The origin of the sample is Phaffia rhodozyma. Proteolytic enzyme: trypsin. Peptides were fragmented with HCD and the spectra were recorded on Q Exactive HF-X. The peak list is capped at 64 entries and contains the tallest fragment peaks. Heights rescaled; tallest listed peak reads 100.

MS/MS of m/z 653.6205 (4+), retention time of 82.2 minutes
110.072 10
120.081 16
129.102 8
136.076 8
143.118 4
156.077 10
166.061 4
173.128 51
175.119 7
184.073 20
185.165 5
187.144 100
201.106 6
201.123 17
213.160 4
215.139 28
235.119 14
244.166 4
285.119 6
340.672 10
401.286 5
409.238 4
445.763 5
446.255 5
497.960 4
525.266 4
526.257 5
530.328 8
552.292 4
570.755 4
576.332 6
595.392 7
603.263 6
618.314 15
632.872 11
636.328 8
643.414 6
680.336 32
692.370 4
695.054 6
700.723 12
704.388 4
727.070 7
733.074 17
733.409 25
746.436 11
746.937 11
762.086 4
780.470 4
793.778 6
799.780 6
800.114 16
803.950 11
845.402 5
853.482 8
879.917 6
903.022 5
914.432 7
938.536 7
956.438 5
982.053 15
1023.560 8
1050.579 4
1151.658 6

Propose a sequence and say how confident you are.
* TILSPHSAVVDGGIIKDQHLEILR, probability 0.99

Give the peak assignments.
imm(H): 110.072
int(LS-CO): 173.128
y1: 175.119
a2: 187.144
int(LS): 201.123
b2: 215.139
int(PH): 235.119
y3: 401.286
y7-H2O^2: 445.763
y7-NH3^2: 446.255
y13^3: 497.960
y4: 530.328
y9^2: 576.332
y10^2: 632.872
y5: 643.414
y19^3: 700.723
y20^3: 733.074
y20^3+i: 733.409
y13^2: 746.436
y13^2+i: 746.937
y21^3: 762.086
y6: 780.470
y22^3: 799.780
y22^3+i: 800.114
y14^2: 803.950
y15^2: 853.482
y16^2: 903.022
y17^2: 938.536
y18^2: 982.053
y8: 1023.560
y19^2: 1050.579
y9: 1151.658

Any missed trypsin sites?
The peptide has 1, after K16.

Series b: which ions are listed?
b2.

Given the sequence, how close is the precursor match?
m/z (calc) = 653.6196; error = +1.4 ppm.